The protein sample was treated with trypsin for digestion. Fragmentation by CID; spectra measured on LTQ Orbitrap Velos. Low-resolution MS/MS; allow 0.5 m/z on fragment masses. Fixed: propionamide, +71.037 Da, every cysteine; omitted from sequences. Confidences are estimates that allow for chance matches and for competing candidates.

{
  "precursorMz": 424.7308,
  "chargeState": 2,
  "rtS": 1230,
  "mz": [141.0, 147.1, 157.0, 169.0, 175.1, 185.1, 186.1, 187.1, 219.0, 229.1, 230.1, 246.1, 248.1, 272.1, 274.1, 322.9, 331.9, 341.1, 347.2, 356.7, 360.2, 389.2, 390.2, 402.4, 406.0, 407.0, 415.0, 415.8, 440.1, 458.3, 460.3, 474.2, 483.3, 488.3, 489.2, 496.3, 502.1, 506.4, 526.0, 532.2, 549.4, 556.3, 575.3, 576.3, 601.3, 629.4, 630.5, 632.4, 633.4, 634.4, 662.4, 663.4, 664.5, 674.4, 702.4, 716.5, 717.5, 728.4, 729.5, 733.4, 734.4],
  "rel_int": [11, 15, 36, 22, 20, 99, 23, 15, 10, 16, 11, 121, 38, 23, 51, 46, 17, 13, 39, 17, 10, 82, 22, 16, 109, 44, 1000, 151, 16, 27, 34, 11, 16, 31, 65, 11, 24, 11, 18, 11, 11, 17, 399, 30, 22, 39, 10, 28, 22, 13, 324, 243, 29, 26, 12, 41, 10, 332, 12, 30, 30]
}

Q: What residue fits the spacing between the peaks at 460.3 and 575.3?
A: That is a gap of 115.0, so it matches aspartate (D) (residue mass 115.0).

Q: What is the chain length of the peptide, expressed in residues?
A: The peptide is 7 residues long.

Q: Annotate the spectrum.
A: 248.1: y2 +TK | 347.2: y3 +V | 460.3: y4 +I | 575.3: y5 +D | 674.4: y6 +V | 274.1: b2 +CV | 389.2: b3 +D | 502.1: b4 +I | 601.3: b5 +V | 246.1: a2 | 415.8: prec-18^2+ | 390.2: b3 isotope | 576.3: y5 isotope

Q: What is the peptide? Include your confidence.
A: CVDIVTK
Confidence in the match: confident, 99%

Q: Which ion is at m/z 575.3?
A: The signal at m/z 575.3 is annotated y5: the last 5 residues (DIVTK), charge 1+.

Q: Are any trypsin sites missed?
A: No missed cleavages.